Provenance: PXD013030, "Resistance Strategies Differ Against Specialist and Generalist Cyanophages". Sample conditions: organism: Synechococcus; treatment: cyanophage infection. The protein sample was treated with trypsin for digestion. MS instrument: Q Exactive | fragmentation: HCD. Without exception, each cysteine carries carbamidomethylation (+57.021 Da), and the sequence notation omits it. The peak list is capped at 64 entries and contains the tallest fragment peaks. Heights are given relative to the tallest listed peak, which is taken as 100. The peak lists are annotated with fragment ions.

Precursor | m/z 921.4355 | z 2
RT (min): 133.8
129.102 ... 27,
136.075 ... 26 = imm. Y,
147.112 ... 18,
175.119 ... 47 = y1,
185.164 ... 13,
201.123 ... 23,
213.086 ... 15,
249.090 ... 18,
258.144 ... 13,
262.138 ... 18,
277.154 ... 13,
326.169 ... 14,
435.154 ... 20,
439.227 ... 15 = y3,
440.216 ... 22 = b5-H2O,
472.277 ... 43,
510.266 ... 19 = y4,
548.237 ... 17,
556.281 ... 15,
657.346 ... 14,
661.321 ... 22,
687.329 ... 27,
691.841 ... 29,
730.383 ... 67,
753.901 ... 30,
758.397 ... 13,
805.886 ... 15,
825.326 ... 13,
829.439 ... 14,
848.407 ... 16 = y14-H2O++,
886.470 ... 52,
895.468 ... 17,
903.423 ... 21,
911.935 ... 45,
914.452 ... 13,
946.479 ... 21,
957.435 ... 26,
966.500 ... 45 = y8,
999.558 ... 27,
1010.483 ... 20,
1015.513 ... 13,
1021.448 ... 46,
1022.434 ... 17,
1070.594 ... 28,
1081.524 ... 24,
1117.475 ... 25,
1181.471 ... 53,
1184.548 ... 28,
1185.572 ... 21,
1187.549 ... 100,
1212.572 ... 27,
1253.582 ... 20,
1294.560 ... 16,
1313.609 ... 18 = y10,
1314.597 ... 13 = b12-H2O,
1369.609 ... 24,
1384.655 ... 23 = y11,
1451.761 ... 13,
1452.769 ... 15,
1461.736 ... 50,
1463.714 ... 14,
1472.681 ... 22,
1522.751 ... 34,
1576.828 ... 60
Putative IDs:
  GASLEAEW[Dioxidation]NQTLATYR | uncertain
Precursor neutral mass: 1840.856 Da